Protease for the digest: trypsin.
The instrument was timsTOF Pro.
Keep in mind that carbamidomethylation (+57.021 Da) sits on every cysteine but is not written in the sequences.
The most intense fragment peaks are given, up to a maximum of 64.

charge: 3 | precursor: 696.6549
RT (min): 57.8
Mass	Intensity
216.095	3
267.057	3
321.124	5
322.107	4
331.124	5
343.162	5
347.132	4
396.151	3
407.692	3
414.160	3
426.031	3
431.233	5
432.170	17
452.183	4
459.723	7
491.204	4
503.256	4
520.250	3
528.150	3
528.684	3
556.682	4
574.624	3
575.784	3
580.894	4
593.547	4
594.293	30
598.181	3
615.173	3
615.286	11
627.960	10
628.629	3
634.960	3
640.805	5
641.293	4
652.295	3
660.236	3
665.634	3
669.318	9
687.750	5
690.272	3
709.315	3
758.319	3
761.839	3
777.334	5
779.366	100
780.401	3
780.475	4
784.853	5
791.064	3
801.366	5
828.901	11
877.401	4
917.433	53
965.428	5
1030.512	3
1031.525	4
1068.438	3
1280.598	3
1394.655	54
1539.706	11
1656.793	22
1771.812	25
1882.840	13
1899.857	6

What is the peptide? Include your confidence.
TSQDVYGGSYLHWYQQR [99%]

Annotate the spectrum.
216.095 -> internal-SQ; 331.124 -> internal-SQD; 343.162 -> internal-QDV; 414.160 -> b4-H2O; 431.233 -> y3; 432.170 -> b4; 594.293 -> y4; 640.805 -> y9²⁺; 669.318 -> y10²⁺; 779.366 -> y12²⁺; 828.901 -> y13²⁺; 877.401 -> y14-H2O²⁺; 917.433 -> y6; 1030.512 -> y7; 1280.598 -> y9; 1394.655 -> y11; 1539.706 -> y12-H2O; 1656.793 -> y13; 1771.812 -> y14; 1882.840 -> y15-NH3; 1899.857 -> y15